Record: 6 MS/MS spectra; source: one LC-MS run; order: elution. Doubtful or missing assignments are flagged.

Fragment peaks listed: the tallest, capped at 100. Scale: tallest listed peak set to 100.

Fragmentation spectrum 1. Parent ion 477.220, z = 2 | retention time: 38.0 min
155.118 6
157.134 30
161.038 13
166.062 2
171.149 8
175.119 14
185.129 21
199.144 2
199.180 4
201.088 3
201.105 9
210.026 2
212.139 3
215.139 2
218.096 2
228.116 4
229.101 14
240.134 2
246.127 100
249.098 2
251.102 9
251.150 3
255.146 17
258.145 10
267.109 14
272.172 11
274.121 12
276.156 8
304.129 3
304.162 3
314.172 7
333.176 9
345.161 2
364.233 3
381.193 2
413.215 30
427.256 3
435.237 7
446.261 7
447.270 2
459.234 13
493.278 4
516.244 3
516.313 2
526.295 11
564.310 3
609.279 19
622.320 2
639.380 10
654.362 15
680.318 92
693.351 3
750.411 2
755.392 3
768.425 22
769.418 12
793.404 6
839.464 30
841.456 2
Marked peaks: 175.119 -> y1 +R, 272.172 -> y2 +P, 435.237 -> y3 +Y, 609.279 -> y4 +C[Propionamide], 680.318 -> y5 +A, 793.404 -> y6 +I, 274.121 -> b2 +C[Carbamidomethyl]I, 345.161 -> b3 +A, 255.146 -> y2-NH3, 246.127 -> a2, 157.134 -> IA-CO internal, 185.129 -> IA internal
Peptide matches:
1. C[Carbamidomethyl]IAC[Propionamide]YPR, good
Calculated mass: 952.4259 Da

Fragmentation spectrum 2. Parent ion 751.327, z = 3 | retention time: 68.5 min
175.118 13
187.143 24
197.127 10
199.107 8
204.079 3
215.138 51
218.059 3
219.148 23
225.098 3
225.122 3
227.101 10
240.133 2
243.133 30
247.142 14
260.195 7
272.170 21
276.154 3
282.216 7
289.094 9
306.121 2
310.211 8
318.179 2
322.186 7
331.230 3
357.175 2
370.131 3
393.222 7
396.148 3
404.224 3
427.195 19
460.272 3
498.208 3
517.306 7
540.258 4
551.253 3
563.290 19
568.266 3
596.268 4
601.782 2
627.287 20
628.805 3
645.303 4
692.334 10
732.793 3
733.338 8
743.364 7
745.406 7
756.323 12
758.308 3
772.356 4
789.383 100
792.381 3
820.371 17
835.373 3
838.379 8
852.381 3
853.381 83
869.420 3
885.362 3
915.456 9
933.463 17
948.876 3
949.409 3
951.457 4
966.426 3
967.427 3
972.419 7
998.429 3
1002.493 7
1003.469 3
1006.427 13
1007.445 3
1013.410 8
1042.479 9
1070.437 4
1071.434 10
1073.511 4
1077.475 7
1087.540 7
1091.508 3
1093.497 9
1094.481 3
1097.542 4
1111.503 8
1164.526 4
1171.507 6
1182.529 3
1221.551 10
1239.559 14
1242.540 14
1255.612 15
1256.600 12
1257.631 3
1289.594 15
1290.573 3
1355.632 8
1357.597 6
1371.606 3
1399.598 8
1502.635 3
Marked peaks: 175.118 -> y1 +R, 322.186 -> y2 +F, 393.222 -> y3 +A, 540.258 -> y4 +M[Oxidation], 627.287 -> y5 +S, 756.323 -> y6 +E, 853.381 -> y7 +P, 427.195 -> y7^2, 1013.410 -> y8 +C[Carbamidomethyl], 1070.437 -> y9 +G, 948.876 -> y16^2, 243.133 -> b2 +EL, 838.379 -> b7, 1111.503 -> b9 +LC[Carbamidomethyl], 1182.529 -> b10 +A, 1239.559 -> b11 +G, 1399.598 -> b12 +C[Carbamidomethyl], 563.290 -> y5-CH4SO, 692.334 -> y6-CH4SO, 789.383 -> y7-CH4SO, 835.373 -> y7-H2O, 949.409 -> y8-CH4SO, 498.208 -> y8-H2O^2, 1006.427 -> y9-CH4SO, 1077.475 -> y10-CH4SO, 225.122 -> b2-H2O, 733.338 -> b6-H2O, 820.371 -> b7-H2O, 933.463 -> b8-H2O, 1093.497 -> b9-H2O, 1094.481 -> b9-NH3, 1164.526 -> b10-H2O, 1221.551 -> b11-H2O, 215.138 -> a2, 199.107 -> PE-CO internal, 218.059 -> GC[Carbamidomethyl] internal, 225.098 -> HS internal, 227.101 -> PE internal, 289.094 -> C[Carbamidomethyl]AG internal, 396.148 -> EQ[Deamidated]H internal
Peptide matches:
1. ELIEQ[Deamidated]HSLC[Carbamidomethyl]AGC[Carbamidomethyl]PESM[Oxidation]AFR, good
Calculated mass: 2250.9708 Da

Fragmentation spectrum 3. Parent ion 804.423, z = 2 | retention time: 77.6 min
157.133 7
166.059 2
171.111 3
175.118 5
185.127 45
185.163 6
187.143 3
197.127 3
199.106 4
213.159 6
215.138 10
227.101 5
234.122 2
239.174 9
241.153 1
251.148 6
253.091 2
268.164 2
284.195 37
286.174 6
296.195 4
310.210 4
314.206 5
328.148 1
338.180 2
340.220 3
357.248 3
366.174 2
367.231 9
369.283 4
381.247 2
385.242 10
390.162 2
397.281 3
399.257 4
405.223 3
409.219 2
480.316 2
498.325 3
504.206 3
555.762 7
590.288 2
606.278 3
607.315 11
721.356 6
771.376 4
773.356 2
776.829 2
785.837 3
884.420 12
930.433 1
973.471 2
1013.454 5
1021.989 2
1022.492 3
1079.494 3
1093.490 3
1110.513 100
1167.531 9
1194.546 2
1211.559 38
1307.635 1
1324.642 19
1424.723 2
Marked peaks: 175.118 -> y1 +R, 338.180 -> y2 +Y, 409.219 -> y3 +A, 607.315 -> y5 +PT, 721.356 -> y6 +N, 884.420 -> y7 +Y, 1013.454 -> y8 +E, 1110.513 -> y9 +P, 555.762 -> y9^2, 1211.559 -> y10 +T, 606.278 -> y10^2, 1324.642 -> y11 +I, 213.159 -> b2 +IV, 284.195 -> b3 +A, 397.281 -> b4 +I, 498.325 -> b5 +T, 590.288 -> y5-NH3, 1093.490 -> y9-NH3, 1194.546 -> y10-NH3, 480.316 -> b5-H2O, 185.163 -> a2, 369.283 -> a4, 157.133 -> AI-CO internal, 171.111 -> VA internal, 185.127 -> AI internal, 187.143 -> IT-CO internal, 197.127 -> IT-H2O internal, 199.106 -> TP internal, 215.138 -> IT internal, 227.101 -> PE internal, 268.164 -> AIT-H2O internal, 286.174 -> AIT internal, 328.148 -> TPE internal, 385.242 -> VAIT internal, 390.162 -> PEY internal, 504.206 -> PEYN internal
Peptide matches:
1. IVAITPEYNPTAYR, fair

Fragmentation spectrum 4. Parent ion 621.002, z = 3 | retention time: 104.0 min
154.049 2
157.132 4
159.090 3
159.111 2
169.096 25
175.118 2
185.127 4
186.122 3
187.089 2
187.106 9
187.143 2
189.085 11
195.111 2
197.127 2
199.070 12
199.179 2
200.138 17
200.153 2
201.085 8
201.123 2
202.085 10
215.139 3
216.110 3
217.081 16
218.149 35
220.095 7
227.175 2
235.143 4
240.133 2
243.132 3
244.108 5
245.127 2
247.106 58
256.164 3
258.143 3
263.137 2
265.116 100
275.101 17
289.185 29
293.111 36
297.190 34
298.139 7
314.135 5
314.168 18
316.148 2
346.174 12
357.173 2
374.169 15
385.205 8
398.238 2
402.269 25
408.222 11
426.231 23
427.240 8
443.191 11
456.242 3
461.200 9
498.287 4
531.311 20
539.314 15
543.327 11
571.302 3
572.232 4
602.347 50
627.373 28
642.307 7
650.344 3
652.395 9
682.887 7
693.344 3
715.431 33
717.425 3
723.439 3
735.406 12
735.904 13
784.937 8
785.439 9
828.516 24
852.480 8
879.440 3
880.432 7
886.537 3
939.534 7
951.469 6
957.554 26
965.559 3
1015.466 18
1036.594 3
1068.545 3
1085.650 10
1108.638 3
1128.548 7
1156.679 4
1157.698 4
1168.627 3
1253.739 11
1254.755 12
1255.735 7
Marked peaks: 218.149 -> y2 +AK, 289.185 -> y3 +A, 402.269 -> y4 +L, 531.311 -> y5 +E, 602.347 -> y6 +A, 715.431 -> y7 +L, 828.516 -> y8 +L, 957.554 -> y9 +Q[Deamidated], 1085.650 -> y10 +K, 543.327 -> y10^2, 1156.679 -> y11 +A, 1253.739 -> y12 +P, 627.373 -> y12^2, 735.406 -> y14^2 +SE, 784.937 -> y15^2 +V, 293.111 -> b2 +EY, 200.138 -> y2-H2O, 201.123 -> y2-NH3, 682.887 -> y13-H2O^2, 275.101 -> b2-H2O, 374.169 -> b3-H2O, 461.200 -> b4-H2O, 1015.466 -> b9-H2O, 1128.548 -> b10-H2O, 265.116 -> a2, 157.132 -> LA-CO internal, 159.111 -> VS-CO internal, 169.096 -> PA internal, 185.127 -> LA internal, 187.106 -> VS internal, 189.085 -> SE-CO internal, 199.070 -> SE-H2O internal, 199.179 -> LL-CO internal, 201.085 -> AE internal, 215.139 -> Q[Deamidated]L-CO internal, 217.081 -> SE internal, 227.175 -> LL internal, 235.143 -> YV-CO internal, 243.132 -> Q[Deamidated]L internal, 256.164 -> LAA internal, 258.143 -> KQ[Deamidated] internal, 263.137 -> YV internal, 297.190 -> PAK internal, 298.139 -> EPA internal, 314.135 -> SEP internal, 314.168 -> LAE internal, 316.148 -> VSE internal, 385.205 -> AELA internal, 426.231 -> EPAK internal, 539.314 -> PAKQ[Deamidated]L internal, 652.395 -> PAKQ[Deamidated]LL internal, 735.904 -> y14^2 13C, 785.439 -> y15^2 13C
Peptide matches:
1. EYVSEPAKQ[Deamidated]LLAELAAK, firm
Calculated mass: 1859.9880 Da

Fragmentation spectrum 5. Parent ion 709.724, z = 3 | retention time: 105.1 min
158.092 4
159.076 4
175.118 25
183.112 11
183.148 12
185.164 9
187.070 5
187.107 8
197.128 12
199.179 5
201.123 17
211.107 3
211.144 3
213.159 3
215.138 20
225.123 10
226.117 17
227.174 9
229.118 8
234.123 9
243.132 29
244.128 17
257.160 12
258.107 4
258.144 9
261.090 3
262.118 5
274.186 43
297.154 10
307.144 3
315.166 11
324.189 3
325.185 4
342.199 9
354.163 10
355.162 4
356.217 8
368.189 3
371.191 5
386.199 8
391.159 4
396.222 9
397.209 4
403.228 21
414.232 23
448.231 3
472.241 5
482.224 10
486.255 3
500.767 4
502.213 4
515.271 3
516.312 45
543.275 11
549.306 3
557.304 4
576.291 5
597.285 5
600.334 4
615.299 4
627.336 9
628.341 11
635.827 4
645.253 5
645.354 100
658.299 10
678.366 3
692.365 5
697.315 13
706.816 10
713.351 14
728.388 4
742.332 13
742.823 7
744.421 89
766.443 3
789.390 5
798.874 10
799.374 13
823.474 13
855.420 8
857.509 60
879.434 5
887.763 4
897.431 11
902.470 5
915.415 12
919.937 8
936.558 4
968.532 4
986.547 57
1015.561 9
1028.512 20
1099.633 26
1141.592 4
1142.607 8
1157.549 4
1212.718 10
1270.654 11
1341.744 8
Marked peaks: none
Peptide matches: none found

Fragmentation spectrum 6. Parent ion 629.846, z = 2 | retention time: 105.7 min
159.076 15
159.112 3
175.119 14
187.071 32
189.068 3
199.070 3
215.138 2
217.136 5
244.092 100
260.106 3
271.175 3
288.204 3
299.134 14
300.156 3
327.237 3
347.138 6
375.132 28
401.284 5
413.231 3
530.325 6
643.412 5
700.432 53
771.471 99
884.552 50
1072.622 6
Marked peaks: 175.119 -> y1 +R, 288.204 -> y2 +L, 530.325 -> y4 +E[Methyl]V, 643.412 -> y5 +L, 700.432 -> y6 +G, 771.471 -> y7 +A, 884.552 -> y8 +I, 1072.622 -> y10 +GM, 187.071 -> b2 +DA, 244.092 -> b3 +G, 375.132 -> b4 +M, 271.175 -> y2-NH3, 159.076 -> a2, 347.138 -> a4, 189.068 -> GM internal, 260.106 -> AGM internal
Peptide matches:
1. DAGMIAGLE[Methyl]VLR, tentative

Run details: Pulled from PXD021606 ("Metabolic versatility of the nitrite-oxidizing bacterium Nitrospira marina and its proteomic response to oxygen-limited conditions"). Taxonomy: Nitrospira marina Nb-295. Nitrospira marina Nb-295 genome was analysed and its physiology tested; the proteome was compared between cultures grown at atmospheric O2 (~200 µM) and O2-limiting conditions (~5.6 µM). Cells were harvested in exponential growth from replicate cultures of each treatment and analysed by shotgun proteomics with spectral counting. The sample: strain: Nb-295; material: cells. Protease: trypsin. Instrument used: Q Exactive.